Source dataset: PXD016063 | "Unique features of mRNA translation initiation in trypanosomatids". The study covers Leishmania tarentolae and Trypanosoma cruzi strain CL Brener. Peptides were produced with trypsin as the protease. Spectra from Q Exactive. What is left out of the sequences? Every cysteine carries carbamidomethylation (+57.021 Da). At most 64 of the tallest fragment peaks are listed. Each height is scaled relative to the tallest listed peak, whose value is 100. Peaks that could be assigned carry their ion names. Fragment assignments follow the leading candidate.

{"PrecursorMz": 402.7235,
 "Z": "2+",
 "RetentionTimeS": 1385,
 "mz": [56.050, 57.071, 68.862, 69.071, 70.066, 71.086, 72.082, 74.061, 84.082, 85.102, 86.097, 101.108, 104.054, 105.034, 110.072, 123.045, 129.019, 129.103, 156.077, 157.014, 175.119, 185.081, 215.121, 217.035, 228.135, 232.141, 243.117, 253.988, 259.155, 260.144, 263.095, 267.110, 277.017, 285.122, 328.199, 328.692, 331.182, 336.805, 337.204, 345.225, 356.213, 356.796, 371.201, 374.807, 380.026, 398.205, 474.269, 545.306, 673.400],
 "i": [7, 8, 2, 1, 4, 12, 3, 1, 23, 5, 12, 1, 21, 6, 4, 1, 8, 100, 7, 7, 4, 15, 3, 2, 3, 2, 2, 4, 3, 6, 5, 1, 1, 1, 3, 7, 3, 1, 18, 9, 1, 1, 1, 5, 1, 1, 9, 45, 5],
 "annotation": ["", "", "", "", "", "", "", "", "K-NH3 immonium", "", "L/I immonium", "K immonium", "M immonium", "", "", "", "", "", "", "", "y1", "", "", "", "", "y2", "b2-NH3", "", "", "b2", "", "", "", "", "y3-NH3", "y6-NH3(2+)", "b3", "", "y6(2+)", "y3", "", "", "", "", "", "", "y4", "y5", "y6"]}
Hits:
* MKAELGR	99%
Molecular formula: C33H61N11O10S | Monoisotopic mass: 803.4324 Da | Mass error: +0.1 ppm | Share of listed intensity explained: 43% | Bond coverage: 6 of 6 | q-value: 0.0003 | Measured neutral mass: 803.432 Da | Order taken from the database: none